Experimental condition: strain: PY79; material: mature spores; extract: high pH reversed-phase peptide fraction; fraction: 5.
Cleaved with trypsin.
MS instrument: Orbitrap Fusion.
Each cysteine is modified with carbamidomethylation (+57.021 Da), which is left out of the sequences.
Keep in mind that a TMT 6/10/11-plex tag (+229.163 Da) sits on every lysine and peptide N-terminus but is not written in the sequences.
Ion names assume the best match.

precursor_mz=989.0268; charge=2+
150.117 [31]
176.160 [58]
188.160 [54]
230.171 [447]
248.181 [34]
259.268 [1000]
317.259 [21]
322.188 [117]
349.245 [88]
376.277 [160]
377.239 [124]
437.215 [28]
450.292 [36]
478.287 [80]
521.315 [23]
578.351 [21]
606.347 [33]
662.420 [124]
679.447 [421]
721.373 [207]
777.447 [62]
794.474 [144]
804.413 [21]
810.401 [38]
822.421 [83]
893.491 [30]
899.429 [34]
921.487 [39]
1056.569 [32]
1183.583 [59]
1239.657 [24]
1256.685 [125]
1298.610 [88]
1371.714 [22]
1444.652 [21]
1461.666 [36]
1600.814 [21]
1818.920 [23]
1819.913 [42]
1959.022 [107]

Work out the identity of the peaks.
376.28 (y1), 679.45 (y3), 794.47 (y4), 1056.57 (y6), 1256.69 (y8), 1371.71 (y9), 1600.81 (y11), 377.24 (b1), 478.29 (b2), 606.35 (b3), 721.37 (b4), 822.42 (b5), 921.49 (b6), 1183.58 (b8), 1298.61 (b9), 662.42 (y3-NH3), 777.45 (y4-NH3), 1239.66 (y8-NH3), 804.41 (b5-H2O), 349.25 (a1), 450.29 (a2), 578.35 (a3), 893.49 (a6), 230.17 (cleaved tag)

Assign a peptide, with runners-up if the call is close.
* FTQDTVFDDFRK (secure, 99%)

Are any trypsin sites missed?
Count: 1. Location: after R11.

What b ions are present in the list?
b1, b2, b3, b4, b5, b6, b8 and b9.

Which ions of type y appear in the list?
y1, y3, y4, y6, y8, y9 and y11.

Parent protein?
Uncharacterized oxidoreductase YccK (yccK, P46905), residues 217 to 228.